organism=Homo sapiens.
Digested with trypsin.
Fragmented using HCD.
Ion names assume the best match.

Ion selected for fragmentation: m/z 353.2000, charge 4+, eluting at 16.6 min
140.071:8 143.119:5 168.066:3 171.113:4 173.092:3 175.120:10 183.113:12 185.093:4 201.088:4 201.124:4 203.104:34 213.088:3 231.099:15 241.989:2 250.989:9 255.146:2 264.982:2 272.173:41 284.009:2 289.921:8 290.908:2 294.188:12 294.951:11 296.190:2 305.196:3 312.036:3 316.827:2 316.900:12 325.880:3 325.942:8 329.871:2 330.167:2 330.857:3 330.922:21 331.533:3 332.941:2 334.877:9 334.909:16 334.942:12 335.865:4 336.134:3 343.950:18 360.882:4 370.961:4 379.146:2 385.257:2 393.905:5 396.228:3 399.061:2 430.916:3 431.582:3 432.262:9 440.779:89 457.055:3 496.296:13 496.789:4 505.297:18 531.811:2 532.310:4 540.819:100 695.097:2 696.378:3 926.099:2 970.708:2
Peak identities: y1 at 175.120, y2 at 272.173, y3 at 385.257, y7++ at 440.779, y7+++ at 294.188, y8++ at 505.297, y9++ at 540.819, y9+++ at 360.882, y10+++ at 393.905, b2 at 231.099, b3 at 330.167, y2-NH3 at 255.146, y7-NH3++ at 432.262, y8-H2O++ at 496.296, y8-NH3++ at 496.789, y9-H2O++ at 531.811, y9-NH3++ at 532.310, b2-H2O at 213.088, a2 at 203.104, internal-VA-CO at 143.119, internal-VA at 171.113, internal-AE-CO at 173.092, internal-AE at 201.088
Interpretation: TEVAEPRNKLPR (0.90)
Theoretical neutral mass: 1408.7787 Da
Error: -5.5 ppm
Intensity explained: 63%
Protein's organism: Homo sapiens